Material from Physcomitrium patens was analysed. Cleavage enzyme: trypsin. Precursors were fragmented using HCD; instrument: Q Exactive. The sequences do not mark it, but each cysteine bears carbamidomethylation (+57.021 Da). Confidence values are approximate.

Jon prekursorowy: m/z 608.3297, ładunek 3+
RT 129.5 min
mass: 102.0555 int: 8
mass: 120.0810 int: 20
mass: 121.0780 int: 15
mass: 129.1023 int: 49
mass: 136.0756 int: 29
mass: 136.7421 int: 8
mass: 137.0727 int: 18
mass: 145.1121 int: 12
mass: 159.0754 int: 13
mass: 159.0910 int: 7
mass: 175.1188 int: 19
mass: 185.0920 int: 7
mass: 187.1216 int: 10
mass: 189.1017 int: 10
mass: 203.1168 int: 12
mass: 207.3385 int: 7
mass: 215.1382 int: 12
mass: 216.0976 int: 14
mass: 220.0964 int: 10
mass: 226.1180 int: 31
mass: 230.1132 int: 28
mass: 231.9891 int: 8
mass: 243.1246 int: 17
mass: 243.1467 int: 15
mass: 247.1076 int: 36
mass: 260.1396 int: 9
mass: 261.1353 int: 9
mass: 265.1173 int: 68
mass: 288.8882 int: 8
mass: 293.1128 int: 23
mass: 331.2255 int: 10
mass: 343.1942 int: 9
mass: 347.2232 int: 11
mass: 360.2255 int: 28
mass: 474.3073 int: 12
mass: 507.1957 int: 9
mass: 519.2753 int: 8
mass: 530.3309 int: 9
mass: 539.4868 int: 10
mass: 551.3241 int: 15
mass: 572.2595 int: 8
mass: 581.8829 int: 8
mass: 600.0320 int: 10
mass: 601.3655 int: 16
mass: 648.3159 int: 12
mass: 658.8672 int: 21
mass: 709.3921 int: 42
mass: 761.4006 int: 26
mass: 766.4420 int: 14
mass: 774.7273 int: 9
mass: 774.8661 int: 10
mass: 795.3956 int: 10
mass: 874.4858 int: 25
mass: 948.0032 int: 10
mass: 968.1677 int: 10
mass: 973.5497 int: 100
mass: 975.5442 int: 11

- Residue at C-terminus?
  Residue: arginine (R).

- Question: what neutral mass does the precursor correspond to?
  Result 1821.967 Da; calc: (m/z − 1.00728) × 3.

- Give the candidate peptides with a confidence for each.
  1) EYLTTNKPQFAEIIR | 99%

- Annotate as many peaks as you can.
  [(102.0555, "a1"), (120.0810, "imm. F"), (136.0756, "imm. Y"), (175.1188, "y1"), (265.1173, "a2"), (293.1128, "b2"), (530.3309, "y4"), (551.3241, "y9²⁺"), (601.3655, "y5"), (658.8672, "y11²⁺"), (709.3921, "y12²⁺"), (973.5497, "y8")]

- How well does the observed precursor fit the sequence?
  m/z calculated: 608.3281. Resulting error: +2.6 ppm.

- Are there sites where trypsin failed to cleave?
  The peptide contains none.